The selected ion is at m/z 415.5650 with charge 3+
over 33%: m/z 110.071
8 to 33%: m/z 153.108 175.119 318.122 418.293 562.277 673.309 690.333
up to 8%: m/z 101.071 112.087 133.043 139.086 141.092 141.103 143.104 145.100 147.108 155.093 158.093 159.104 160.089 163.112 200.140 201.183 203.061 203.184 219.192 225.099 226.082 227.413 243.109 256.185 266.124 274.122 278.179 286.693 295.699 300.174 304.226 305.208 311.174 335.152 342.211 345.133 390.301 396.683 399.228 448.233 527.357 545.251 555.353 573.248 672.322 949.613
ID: (itraq8)-LHQNIC(cam)R
ID confidence: confident
Chemical formula: C45[13C]7H89N18[15N]O14S
Calculated mass: 1243.6762 Da
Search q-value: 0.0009
Protein: Phenylalanine--tRNA ligase beta subunit (FARSB, A0A8C2NP68)
Neutral mass: 1243.673 Da
Peak labels: 101.071 [Imm-Q], 110.071 [Imm-H], 112.087 [Imm-R-NH3], 133.043 [Imm-C(cam)], 158.093 [y1-NH3], 175.119 [y1], 243.109 [internal QN], 266.124 [internal HQ], 274.122 [internal IC(cam)], 278.179 [b2²⁺], 318.122 [y2-NH3], 335.152 [y2], 342.211 [b3²⁺], 390.301 [a1], 399.228 [b4²⁺], 418.293 [b1], 448.233 [y3], 527.357 [a2], 545.251 [y4-NH3], 555.353 [b2], 562.277 [y4], 673.309 [y5-NH3], 690.333 [y5]

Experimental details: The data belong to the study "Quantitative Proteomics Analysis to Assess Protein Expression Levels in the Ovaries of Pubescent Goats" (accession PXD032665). In terms of species, the sample is from Capra hircus. Conditions of this sample: strain: Anhui white goat; material: ovary; itraq mix: prepubertal and pubertal ovaries. The protease here was trypsin. The instrument used was Q Exactive HF.